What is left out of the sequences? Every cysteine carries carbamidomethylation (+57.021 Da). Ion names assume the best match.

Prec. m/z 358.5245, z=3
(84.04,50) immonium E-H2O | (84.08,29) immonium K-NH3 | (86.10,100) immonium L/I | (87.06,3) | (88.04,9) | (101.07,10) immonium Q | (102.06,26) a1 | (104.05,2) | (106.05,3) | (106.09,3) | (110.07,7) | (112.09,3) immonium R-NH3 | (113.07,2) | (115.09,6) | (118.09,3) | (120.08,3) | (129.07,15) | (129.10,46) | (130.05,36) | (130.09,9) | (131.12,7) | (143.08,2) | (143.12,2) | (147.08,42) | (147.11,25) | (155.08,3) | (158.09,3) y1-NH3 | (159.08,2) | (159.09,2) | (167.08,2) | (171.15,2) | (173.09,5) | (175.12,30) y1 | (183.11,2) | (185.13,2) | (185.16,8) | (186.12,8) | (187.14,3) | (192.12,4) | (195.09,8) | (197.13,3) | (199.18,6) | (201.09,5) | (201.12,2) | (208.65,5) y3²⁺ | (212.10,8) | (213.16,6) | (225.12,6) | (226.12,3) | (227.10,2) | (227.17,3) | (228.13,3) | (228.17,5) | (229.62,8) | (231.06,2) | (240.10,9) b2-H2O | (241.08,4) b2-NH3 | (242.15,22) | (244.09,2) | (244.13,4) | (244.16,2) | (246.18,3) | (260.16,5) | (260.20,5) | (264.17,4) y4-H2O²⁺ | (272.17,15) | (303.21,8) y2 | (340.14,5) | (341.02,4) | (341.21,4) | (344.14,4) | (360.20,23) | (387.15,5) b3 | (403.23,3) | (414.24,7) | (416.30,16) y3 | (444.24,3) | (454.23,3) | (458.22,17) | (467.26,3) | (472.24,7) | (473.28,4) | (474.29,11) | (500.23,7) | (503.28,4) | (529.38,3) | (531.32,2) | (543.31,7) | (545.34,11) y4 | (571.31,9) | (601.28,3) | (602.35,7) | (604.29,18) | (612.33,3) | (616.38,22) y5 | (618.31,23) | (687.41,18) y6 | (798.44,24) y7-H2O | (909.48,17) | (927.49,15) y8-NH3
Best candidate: EQEAAELKR
Conf.: 0.99
Runners-up: none
PTMs: none
Theoretical neutral mass: 1072.5513 Da
Bonds covered: 6 of 8
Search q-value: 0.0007
Observed mass: 1072.552 Da

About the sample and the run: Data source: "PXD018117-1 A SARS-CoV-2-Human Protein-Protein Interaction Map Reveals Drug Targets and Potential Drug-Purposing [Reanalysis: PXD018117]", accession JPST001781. Protease for the digest: trypsin. The peptides were measured on Q Exactive Plus.